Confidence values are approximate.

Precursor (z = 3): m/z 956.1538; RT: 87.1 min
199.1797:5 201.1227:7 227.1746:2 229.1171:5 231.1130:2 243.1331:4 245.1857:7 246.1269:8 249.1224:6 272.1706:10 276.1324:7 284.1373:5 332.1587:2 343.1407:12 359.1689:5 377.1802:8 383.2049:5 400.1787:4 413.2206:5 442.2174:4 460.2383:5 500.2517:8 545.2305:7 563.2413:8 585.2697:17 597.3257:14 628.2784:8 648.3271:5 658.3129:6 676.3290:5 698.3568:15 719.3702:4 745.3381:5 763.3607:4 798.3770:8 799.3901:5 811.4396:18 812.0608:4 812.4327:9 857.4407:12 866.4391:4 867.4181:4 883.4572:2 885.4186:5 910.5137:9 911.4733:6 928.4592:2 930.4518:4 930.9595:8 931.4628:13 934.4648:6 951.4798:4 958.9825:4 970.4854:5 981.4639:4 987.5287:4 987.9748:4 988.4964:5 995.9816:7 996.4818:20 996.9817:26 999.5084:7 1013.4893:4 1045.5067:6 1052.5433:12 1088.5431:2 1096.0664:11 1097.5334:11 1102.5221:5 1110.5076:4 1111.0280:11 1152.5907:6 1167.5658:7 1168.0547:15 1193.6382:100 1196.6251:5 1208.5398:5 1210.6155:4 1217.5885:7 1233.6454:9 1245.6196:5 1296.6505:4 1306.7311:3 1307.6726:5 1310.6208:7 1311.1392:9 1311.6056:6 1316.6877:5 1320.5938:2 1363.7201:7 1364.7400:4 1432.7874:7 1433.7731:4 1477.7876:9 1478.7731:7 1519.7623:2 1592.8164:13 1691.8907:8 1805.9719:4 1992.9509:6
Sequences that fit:
  GAFTGEISPAMLVDNGIPWVIIGHSER (prob. 99%)
Modifications: none | Calculated mass: 2865.4483 Da | Species: Nasonia vitripennis | Measured neutral mass: 2865.440 Da
Annotated peaks:
199.1797	int. II-28
201.1227	int. IS
227.1746	int. II
231.1130	int. FT-18
243.1331	int. EI
249.1224	int. FT
276.1324	b3
284.1373	y5-18^2
359.1689	b4-18
377.1802	b4
383.2049	int. PWV
400.1787	int. DNGI
413.2206	int. PAML
545.2305	b6-18
563.2413	b6
585.2697	y5
597.3257	y10^2
658.3129	b7-18
676.3290	b7
698.3568	y6
745.3381	b8-18
763.3607	b8
811.4396	y7
910.5137	y8
931.4628	b10
1052.5433	y19^2
1096.0664	y20^2
1152.5907	y21^2
1193.6382	y10
1245.6196	y23^2
1306.7311	y11
1477.7876	y13
1592.8164	y14
1691.8907	y15

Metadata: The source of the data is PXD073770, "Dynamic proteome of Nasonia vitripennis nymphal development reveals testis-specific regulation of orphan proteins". This one is from Nasonia vitripennis. Digestion enzyme: trypsin. Measured on Q Exactive HF.